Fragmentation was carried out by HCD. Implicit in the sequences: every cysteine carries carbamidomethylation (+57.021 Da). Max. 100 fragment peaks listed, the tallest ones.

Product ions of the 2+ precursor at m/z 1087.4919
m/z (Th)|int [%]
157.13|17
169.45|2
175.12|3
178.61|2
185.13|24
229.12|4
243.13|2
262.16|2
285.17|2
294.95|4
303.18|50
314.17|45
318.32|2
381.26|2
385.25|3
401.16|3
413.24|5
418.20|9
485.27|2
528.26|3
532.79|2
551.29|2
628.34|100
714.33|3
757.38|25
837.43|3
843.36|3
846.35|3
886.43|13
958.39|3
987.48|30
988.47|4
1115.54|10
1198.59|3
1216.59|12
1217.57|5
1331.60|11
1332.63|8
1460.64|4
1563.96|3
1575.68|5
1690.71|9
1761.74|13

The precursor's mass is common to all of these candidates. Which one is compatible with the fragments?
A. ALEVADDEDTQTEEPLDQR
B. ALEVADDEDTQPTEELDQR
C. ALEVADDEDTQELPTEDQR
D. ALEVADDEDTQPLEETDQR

It's A: ALEVADDEDTQTEEPLDQR. b and y ions matched in the spectrum: 20 for A, 17 for B, 17 for C and 17 for D.

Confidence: very high
Peak identities: y5 628.34, y2 303.18, b3 314.17, y8 987.48, y6 757.38, b2 185.13, a2 157.13, y7 886.43, y15 1761.74, y10 1216.59, y11 1331.60, y9 1115.54, y14 1690.71, y3 418.20, y13 1575.68, b4 413.24, y12 1460.64, int. EV 229.12, y1 175.12, b8 843.36, a4 385.25, b9 958.39, b7 714.33, int. LE 243.13